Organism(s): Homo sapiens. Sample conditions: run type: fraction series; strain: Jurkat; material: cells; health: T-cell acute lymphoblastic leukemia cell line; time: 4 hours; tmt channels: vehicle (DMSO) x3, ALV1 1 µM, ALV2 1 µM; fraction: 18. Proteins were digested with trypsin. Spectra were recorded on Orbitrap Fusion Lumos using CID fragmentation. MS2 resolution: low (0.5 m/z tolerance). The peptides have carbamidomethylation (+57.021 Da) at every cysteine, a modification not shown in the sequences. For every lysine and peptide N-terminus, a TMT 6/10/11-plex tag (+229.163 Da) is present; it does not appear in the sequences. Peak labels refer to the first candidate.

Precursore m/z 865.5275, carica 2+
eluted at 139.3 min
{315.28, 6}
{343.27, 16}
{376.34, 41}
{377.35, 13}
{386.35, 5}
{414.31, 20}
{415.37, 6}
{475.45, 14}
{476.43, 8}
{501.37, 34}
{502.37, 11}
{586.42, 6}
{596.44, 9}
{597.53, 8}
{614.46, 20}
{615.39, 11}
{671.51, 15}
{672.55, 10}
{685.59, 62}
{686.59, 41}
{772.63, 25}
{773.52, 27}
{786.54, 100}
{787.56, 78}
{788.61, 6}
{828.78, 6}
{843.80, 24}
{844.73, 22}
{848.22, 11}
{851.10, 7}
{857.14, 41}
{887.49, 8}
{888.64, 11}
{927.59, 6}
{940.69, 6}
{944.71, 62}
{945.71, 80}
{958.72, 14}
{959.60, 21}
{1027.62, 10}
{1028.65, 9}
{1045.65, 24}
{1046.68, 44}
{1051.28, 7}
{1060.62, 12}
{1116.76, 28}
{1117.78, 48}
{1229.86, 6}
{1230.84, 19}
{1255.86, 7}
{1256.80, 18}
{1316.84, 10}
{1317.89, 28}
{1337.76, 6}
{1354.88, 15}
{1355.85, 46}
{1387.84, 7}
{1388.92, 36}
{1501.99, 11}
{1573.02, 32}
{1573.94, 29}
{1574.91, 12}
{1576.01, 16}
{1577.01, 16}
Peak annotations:
376.34,y1
475.45,y2
685.59,y4
772.63,y5
843.80,y6
944.71,y7
1116.76,y9
1229.86,y10
1316.84,y11
1387.84,y12
343.27,b1
414.31,b2
501.37,b3
614.46,b4
671.51,b5
786.54,b6
887.49,b7
958.72,b8
1045.65,b9
1255.86,b11
1354.88,b12
927.59,y7-17
596.44,b4-18
940.69,b8-18
1027.62,b9-18
1337.76,b12-17
315.28,a1
386.35,a2
586.42,a4
377.35,y1 isotope
415.37,b2 isotope
502.37,b3 isotope
615.39,b4 isotope
Suggested sequence: LASLGDTASPLVK (99%)
Explained intensity: 46%; Protein match: Rho GTPase-activating protein 11A (ARHGAP11A, Q6P4F7); Residues whose order the peaks leave open: P10-L11